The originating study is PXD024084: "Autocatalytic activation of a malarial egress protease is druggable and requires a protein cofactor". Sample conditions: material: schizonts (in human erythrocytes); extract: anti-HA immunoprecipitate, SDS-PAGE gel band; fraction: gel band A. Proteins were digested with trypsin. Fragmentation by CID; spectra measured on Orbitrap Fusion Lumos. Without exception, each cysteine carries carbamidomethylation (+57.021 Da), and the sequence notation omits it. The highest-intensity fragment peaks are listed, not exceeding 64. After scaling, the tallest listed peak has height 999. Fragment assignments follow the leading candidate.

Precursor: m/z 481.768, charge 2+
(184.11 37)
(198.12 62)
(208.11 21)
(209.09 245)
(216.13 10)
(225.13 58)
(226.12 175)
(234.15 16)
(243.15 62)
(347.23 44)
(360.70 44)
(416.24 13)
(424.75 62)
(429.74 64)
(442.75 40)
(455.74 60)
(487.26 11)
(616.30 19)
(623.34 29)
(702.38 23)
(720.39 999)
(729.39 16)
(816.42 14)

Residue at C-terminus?
Lysine (K).

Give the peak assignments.
mz,ion
234.15,y2 +SK
347.23,y3 +I
623.34,y5 +FE
720.39,y6 +P
360.70,y6^2
424.75,y7^2 +K
243.15,b2 +NK
616.30,b5 +PFE
729.39,b6 +I
816.42,b7 +S
216.13,y2-H2O
702.38,y6-H2O
416.24,y7-NH3^2
225.13,b2-H2O
226.12,b2-NH3
487.26,int(PFEI)

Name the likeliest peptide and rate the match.
#1 NKPFEISK, confident, 99%

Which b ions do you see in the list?
b2, b5, b6 and b7.

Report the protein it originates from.
Serine-repeat antigen protein 6 (SERA6, Q9TY96), residues 396 to 403.

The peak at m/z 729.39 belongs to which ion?
The identity of the m/z 729.39 peak is b6: the first 6 residues (NKPFEI), charge 1+.